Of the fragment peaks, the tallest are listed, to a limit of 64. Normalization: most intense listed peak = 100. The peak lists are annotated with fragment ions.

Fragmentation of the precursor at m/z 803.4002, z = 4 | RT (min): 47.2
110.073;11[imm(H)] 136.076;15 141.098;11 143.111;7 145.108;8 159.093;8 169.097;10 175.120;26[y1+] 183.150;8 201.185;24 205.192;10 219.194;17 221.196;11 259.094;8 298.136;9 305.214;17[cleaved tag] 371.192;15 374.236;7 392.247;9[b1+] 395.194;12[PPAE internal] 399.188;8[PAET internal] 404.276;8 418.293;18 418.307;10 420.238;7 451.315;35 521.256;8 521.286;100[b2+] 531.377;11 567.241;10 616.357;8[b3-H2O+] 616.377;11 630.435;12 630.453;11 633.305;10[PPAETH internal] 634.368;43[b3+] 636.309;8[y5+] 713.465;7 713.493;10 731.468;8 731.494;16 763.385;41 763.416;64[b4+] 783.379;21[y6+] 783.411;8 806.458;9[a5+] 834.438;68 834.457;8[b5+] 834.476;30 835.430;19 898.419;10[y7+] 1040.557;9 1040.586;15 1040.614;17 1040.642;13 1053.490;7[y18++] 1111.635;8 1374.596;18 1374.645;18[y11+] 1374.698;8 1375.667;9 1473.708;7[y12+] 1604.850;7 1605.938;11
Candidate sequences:
#1 [+304.2054]-SELEAIASPPAETHVFTVEDFDAFQR (0.90)
PTMs: an iTRAQ 8-plex tag on the N-terminus | Formula: C137[13C]7H216N35[15N]O47 | Theoretical neutral mass: 3209.5824 Da | Error: -3.3 ppm | Matched intensity: 39% | Cleavages seen: 12 of 25 | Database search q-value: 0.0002 | Neutral mass: 3209.572 Da | Stretches of unproven order: I6-S8, P9-H14, F16-E19, D22-Q25

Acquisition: Species: Felis catus. Cats were orally infected with Toxoplasma gondii PRU cysts or given PBS, and six organs were harvested on day 7 post-infection. iTRAQ 8-plex proteomics compared infected and control cats in each organ. Sample conditions: time: 7 days post-infection. Enzymatic digestion was performed using trypsin. Tandem mass spectra were obtained on TripleTOF 5600.